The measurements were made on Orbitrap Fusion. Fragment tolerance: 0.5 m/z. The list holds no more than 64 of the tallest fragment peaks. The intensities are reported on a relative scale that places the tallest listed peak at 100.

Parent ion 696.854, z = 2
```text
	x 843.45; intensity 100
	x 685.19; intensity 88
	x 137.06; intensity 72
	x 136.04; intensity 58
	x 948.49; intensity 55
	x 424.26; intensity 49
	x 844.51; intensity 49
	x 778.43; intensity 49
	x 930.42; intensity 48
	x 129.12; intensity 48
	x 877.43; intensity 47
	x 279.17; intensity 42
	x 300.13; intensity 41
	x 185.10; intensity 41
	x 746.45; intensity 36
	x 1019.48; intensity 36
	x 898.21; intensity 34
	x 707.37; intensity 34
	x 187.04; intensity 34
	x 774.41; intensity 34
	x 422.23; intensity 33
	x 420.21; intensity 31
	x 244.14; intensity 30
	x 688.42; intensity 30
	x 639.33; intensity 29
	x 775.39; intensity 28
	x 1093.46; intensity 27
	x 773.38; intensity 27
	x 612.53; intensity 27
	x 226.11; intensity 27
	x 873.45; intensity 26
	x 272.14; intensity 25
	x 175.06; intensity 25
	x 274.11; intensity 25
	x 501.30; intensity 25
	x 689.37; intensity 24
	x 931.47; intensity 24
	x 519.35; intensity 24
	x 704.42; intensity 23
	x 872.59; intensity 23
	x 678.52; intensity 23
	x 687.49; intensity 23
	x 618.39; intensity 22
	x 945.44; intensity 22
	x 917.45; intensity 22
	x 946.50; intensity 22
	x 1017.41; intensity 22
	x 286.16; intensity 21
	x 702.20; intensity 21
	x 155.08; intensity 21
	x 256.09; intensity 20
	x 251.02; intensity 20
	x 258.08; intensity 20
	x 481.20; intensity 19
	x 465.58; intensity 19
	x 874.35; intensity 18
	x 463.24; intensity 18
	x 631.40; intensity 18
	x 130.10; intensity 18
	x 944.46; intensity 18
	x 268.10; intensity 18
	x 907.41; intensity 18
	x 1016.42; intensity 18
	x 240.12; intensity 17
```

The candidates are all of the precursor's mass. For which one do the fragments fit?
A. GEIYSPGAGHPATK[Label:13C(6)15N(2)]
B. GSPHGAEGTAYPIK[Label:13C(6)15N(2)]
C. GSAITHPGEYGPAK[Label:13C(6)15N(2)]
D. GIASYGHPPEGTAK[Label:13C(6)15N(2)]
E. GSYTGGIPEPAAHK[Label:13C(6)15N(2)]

Pick A, GEIYSPGAGHPATK[Label:13C(6)15N(2)]. The counts of b and y ions that match are 16 for A, 2 for B, 2 for C, 5 for D and 1 for E.

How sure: 0.99
Peak identities:
immonium Y: 136.04
y1-H2O+: 137.06
y1+: 155.08
b2+: 187.04
y2+: 256.09
a3+: 272.14
b3+: 300.13
y9++: 422.23
y4+: 424.26
b4+: 463.24
y6+: 618.39
y7+: 689.37
b7+: 704.42
y8+: 746.45
y9+: 843.45
y9+ 13C: 844.51
y10+: 930.42
y10+ 13C: 931.47
y11+: 1093.46